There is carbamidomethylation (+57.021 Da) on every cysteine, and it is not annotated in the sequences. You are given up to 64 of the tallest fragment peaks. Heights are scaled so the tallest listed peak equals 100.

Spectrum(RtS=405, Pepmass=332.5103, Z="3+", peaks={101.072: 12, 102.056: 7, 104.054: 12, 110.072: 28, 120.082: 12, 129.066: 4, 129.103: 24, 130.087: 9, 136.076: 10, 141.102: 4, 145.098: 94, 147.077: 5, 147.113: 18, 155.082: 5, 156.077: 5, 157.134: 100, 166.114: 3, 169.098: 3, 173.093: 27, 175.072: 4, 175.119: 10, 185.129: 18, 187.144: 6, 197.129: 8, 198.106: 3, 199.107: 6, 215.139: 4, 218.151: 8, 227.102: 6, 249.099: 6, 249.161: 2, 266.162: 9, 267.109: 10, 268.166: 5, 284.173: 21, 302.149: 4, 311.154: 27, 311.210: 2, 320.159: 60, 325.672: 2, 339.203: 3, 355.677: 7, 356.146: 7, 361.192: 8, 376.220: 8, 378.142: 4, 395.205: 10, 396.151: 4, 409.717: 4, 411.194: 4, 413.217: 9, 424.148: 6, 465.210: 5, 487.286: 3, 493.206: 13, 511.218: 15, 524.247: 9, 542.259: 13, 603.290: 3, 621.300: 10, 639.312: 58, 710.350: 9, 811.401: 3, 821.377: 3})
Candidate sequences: {"ALTAPEEHK": "99%"}
PTMs: none | Share of listed intensity explained: 81% | Bond coverage: 7 of 8 | Neutral mass: 994.509 Da
Peak annotations: y1 at 147.113, y2 at 284.173, y3 at 413.217, y4 at 542.259, y5 at 639.312, y5++ at 320.159, y6 at 710.350, y6++ at 355.677, y7 at 811.401, b2 at 185.129, y1-H2O at 129.103, y1-NH3 at 130.087, y2-H2O at 266.162, y3-H2O at 395.205, y3-H2O++ at 198.106, y4-H2O at 524.247, y5-H2O at 621.300, y5-H2O++ at 311.154, b3-H2O at 268.166, b4-H2O at 339.203, a2 at 157.134, int AP-CO at 141.102, int TA-CO at 145.098, int TA-H2O at 155.082, int AP at 169.098, int TA at 173.093, int LT-CO at 187.144, int LT-H2O at 197.129, int PE-CO at 199.107, int LT at 215.139, int PE at 227.102, int EH-H2O at 249.099, int EH at 267.109, int PEE at 356.146, int EEH-H2O at 378.142, int EEH at 396.151, int PEEH at 493.206, imm. E at 102.056, imm. H at 110.072

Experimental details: The sample analysed here came from Homo sapiens. Experimental condition: material: ejaculated spermatozoa. Protein digestion was performed with trypsin. Ions fragmented via HCD.